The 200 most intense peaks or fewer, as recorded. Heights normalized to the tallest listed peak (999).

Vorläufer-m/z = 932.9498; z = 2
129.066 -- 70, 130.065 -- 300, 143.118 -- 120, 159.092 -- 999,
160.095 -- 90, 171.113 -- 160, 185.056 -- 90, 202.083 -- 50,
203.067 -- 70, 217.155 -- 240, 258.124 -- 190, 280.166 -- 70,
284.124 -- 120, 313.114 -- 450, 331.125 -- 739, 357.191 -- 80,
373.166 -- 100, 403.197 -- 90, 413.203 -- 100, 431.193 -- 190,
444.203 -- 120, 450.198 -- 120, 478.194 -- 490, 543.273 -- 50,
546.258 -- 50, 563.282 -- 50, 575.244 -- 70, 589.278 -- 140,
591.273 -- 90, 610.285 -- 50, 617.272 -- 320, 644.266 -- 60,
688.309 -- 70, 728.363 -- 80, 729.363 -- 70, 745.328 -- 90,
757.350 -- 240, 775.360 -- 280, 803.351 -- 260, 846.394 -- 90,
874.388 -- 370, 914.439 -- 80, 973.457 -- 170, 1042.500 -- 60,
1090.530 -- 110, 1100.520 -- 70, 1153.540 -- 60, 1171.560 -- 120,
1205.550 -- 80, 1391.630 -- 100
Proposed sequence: DSQFPSIPDAFWWAVV
Probability: 0.99
Could also be: none found
Calculated monoisotopic mass: 1863.8832 Da
Precursor mass error: +1.0 ppm
Bond coverage: 8 of 15
Species: Mus musculus
Neutral mass: 1863.885 Da
Termini: one end was not made by the enzyme
Explained peaks: 143.118: AV-28 internal; 159.092: imm W; 160.095: imm W 13C; 171.113: AV internal; 185.056: b2-18; 203.067: b2; 217.155: y2; 258.124: WA internal; 284.124: PDA internal; 313.114: b3-18; 331.125: b3; 357.191: WAV internal; 373.166: WW internal; 413.203: SIPD internal; 431.193: PDAF internal; 444.203: WWA internal; 450.198: a4; 478.194: b4; 543.273: WWAV internal; 575.244: b5; 591.273: AFWW internal; 617.272: PDAFW internal; 644.266: b6-18; 757.350: b7-18; 775.360: b7; 803.351: PDAFWW internal; 1090.530: y9; 1205.550: b11; 1391.630: b12

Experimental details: The sample derives from Mus musculus. Recorded for this sample: material: brain. Enzyme used for proteolysis: trypsin. Instrument: Q Exactive.